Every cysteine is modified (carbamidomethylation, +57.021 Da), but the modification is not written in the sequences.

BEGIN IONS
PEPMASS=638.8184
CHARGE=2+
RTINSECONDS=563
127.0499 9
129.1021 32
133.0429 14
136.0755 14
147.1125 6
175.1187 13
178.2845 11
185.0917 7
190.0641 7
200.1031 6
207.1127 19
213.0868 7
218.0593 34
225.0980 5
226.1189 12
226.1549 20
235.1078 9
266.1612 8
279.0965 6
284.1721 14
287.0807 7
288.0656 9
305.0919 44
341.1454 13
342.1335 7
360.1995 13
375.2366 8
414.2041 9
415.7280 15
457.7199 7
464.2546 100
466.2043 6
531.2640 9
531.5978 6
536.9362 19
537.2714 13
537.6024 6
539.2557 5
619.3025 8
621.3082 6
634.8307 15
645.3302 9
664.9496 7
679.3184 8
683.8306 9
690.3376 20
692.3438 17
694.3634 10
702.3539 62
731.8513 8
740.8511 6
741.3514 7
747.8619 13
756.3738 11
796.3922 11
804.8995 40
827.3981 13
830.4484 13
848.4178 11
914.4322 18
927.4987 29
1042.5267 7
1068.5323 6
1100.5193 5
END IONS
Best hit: AYDPKGGLDNAR (secure)
Mods: none
Monoisotopic mass: 1275.6208 Da
Precursor error: +1.2 ppm
Explained intensity: 33%
Bonds covered: 7 of 11
From protein: Glutamine synthetase (Glul, P15105)
Position in protein: 287-298
Neutral mass: 1275.622 Da
Stretches of unproven order: A1-Y2, G7-D9, N10-A11
Peaks accounted for:
- 464.2546: y(9)^2
- 702.3539: y(7)
- 927.4987: y(9)
- 207.1127: a(2)
- 415.7280: y(8)^2
- 136.0755: immonium Y
- 830.4484: y(8)
- 360.1995: y(3)
- 175.1187: y(1)
- 645.3302: y(6)
- 235.1078: b(2)
- 1042.5267: y(10)

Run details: The sample analysed here came from Mus musculus. The sample: material: chromatoid body from testis; genotype: Smg6 germ-cell conditional knockout (Ngn3-Cre); extract: DDX4 immunoprecipitation (chromatoid body isolation). Proteolytic enzyme: trypsin. Setup: LTQ Orbitrap Elite, HCD.